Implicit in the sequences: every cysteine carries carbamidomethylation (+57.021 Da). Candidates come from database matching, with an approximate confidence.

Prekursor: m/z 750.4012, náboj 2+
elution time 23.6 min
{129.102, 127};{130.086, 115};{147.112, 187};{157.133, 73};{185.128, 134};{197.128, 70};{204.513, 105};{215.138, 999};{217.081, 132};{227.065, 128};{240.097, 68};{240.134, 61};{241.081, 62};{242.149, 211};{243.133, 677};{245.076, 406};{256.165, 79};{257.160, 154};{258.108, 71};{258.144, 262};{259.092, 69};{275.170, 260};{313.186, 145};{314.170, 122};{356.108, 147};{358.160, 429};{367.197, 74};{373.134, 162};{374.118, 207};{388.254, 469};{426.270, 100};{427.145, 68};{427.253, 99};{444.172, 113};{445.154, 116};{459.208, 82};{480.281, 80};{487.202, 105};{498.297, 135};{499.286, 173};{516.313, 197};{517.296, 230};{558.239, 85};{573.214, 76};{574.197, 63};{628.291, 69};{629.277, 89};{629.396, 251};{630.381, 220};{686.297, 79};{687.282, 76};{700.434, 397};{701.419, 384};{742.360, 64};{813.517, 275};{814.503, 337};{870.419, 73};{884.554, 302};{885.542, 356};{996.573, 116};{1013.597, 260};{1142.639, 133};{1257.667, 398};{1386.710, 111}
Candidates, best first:
1) IEDEQALALQ[Deamidated]LQK | very likely, 85%
2) IEDEQ[Deamidated]ALALQLQK | long shot, 5%
Same sequence; the site is what is uncertain.
Modifications: deamidation on Q10 | Molecular formula: C65H110N16O24 | Monoisotopic mass: 1498.7879 Da | Protein match: Myosin-6 (Myh6, Q02566) | Protein positions: 1096-1108 | Organism: Mus musculus | Observed mass: 1498.788 Da
Assignments (top candidate): y1 = 147.112; y2 = 275.170; y3 = 388.254; y4 = 517.296; y5 = 630.381; y6 = 701.419; y7 = 814.503; y8 = 885.542; y9 = 1013.597; y10 = 1142.639; y11 = 1257.667; y12 = 1386.710; b2 = 243.133; b3 = 358.160; b4 = 487.202; b6 = 686.297; b8 = 870.419; y1-H2O = 129.102; y1-NH3 = 130.086; y2-H2O = 257.160; y2-NH3 = 258.144; y4-H2O = 499.286; y9-NH3 = 996.573; a2 = 215.138; a4 = 459.208; AL-CO internal = 157.133; AL internal = 185.128; ED-CO internal = 217.081; ED-H2O internal = 227.065; EQ-H2O internal = 240.097; LQ internal = 242.149; ED internal = 245.076; ALA internal = 256.165; EQ internal = 258.108; QAL internal = 313.186; ALQ[Deamidated] internal = 314.170; EDE-H2O internal = 356.108; DEQ internal = 373.134; EDE internal = 374.118; LALQ[Deamidated] internal = 427.253; DEQA internal = 444.172

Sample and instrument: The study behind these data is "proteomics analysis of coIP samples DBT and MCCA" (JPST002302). Taxonomy: Mus musculus. The sample: genotype: wild type; treatment: anti-MCCA antibody pull-down. Enzymatic digestion was performed using trypsin. The fragmentation method was HCD, and the measurements were made on Q Exactive.